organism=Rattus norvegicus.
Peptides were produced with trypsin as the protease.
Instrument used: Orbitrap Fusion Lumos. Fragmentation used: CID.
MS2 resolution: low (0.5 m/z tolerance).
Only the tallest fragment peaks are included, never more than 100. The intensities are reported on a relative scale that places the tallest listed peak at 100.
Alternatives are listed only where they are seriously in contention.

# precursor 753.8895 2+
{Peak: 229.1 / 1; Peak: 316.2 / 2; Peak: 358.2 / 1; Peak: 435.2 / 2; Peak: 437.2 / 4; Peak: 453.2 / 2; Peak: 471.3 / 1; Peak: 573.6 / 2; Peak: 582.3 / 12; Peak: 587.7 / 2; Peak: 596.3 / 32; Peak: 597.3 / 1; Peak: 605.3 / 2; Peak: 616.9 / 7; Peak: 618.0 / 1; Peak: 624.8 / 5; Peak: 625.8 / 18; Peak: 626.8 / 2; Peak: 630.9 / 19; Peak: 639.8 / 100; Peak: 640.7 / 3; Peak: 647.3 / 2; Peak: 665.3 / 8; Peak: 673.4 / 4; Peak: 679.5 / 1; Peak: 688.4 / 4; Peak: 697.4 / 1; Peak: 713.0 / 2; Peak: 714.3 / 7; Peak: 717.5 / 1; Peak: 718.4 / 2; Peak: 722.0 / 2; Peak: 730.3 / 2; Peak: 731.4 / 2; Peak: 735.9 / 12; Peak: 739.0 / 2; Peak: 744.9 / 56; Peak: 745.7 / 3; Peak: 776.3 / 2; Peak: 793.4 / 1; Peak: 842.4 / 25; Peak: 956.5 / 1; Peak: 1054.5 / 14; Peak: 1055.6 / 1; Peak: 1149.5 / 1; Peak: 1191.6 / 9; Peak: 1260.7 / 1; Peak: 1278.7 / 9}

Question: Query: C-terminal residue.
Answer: Leucine or isoleucine [L/I].

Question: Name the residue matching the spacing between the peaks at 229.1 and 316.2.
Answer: The gap amounts to 87.1; the matching residue is serine (S) at residue mass 87.0.

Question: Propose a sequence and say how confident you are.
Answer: [TMT6plex]-QLNEQPDHSPL
Probability correct: 99%

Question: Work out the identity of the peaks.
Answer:
y2: 229.1
y3: 316.2
y4-H2O: 435.2
b8^2: 596.3
b9-H2O^2: 630.9
b9^2: 639.8
y6-H2O: 647.3
y6: 665.3
b10^2: 688.4
b4-NH3: 697.4
b4: 714.3
precursor-H2O^2: 744.9
y7-NH3: 776.3
b5: 842.4
b7: 1054.5
b7+i: 1055.6
b8: 1191.6
b9: 1278.7

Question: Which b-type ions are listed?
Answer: b4, b5, b7, b8, b9 and b10.